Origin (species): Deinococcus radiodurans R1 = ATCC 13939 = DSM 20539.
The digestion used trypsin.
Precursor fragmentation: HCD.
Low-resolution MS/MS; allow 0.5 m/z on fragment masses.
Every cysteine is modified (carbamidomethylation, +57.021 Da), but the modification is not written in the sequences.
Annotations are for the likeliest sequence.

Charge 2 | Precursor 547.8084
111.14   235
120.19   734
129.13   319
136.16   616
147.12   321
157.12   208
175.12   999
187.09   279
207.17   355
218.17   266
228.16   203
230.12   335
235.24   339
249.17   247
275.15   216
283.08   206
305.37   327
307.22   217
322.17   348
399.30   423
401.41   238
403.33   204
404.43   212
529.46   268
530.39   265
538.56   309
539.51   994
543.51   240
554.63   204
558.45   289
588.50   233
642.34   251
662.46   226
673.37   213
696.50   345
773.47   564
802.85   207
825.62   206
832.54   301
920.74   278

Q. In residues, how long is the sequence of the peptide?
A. It has 8 residues.

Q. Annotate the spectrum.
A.
175.12: y1
322.17: y2
696.50: y5
399.30: b3
773.47: b6
157.12: y1-H2O
403.33: y3-H2O
129.13: a1
538.56: precursor-H2O 2+
120.19: imm F

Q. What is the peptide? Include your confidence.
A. RLEQFVFR [0.95]

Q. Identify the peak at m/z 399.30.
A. The peak at m/z 399.30 belongs to b3, i.e. the first 3 residues (RLE), charge 1+.

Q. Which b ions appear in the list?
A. b3 and b6.

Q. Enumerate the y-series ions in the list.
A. y1, y2 and y5.